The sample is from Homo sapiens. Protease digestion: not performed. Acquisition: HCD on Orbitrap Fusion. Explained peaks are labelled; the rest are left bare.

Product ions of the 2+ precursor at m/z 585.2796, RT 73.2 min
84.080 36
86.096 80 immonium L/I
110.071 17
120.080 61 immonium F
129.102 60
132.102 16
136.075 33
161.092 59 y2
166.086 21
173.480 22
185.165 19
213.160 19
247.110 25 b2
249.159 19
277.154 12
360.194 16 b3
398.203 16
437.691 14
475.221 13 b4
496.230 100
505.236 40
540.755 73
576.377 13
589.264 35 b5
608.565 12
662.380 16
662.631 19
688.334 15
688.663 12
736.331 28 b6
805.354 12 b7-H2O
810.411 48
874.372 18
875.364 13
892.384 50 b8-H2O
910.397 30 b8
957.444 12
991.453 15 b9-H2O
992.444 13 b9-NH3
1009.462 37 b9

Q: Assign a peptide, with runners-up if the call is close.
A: VM[+15.9949]LDNFSSVAA (firm, 99%)

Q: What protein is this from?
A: Zinc finger protein 707 (ZNF707, Q96C28), residues 36 to 46.